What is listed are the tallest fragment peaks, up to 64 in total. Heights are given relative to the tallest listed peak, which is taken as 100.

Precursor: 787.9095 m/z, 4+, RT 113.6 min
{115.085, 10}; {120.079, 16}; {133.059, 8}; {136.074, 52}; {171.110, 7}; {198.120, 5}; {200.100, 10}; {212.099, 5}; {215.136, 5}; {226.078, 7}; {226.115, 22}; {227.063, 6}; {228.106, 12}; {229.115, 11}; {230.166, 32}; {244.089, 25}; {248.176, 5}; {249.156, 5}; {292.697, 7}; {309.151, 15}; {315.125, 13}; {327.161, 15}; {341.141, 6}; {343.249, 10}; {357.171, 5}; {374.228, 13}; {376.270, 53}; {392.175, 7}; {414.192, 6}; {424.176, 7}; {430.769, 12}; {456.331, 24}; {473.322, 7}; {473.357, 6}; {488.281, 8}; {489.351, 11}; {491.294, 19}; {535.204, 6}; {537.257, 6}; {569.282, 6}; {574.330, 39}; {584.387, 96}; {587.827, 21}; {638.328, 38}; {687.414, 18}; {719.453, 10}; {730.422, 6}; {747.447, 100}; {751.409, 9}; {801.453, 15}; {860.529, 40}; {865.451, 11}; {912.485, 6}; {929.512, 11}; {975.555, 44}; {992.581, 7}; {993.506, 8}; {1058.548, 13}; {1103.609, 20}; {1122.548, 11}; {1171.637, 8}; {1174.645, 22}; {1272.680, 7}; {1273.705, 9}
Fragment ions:
ion	m/z
y(1) +K(tmt)	376.27
y(2) +D	491.29
y(3) +M(ox)	638.33
y(4) +I	751.41
y(5) +N	865.45
y(6) +Q	993.51
y(7) +E	1122.55
b(1) +(tmt)-L	343.25
b(2) +L	456.33
b(3) +Q	584.39
b(4) +Y	747.45
b(5) +L	860.53
b(6) +D	975.56
b(7) +Q	1103.61
b(8) +A	1174.65
b(9) +V	1273.71
y(3)-CH4SO	574.33
y(4)-CH4SO	687.41
y(5)-CH4SO	801.45
y(6)-CH4SO	929.51
y(7)-CH4SO	1058.55
y(8)-CH4SO	1171.64
y(9)-CH4SO	1272.68
b(4)-NH3	730.42
a(4)	719.45
internal AV	171.11
internal PQ-CO	198.12
internal QA	200.10
internal TL	215.14
internal PQ	226.12
internal LD	229.12
internal DQ	244.09
internal PQT-H2O	309.15
internal DQA	315.13
internal PQT	327.16
internal QDP	341.14
internal LDQ	357.17
internal YLD	392.18
internal DQAV	414.19
internal PQTLE	569.28
immonium Y	136.07
cleaved tag	230.17
Suggested sequence: (tmt)-LLQYLDQAVAQDPQTLEQNIM(ox)DK(tmt) (confident, 99%)
Mods: a TMT 6/10/11-plex tag on the N-terminus, oxidation on M21 and a TMT 6/10/11-plex tag on K23; Monoisotopic mass: 3147.6528 Da; Precursor error: -13.9 ppm; Precursor neutral mass: 3147.609 Da; Residues whose order the peaks leave open: A10-L16

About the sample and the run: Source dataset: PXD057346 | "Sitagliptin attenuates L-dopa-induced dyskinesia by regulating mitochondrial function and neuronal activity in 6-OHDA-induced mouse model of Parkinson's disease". Source species: Mus musculus. Sample details: run type: fraction series; material: striatum; mixed conditions: vehicle + L-dopa and sitagliptin + L-dopa; fraction: fraction 03. The peptides come from proteins digested with trypsin. The mass spectrometer used was Orbitrap Exploris 240, with HCD as the fragmentation method.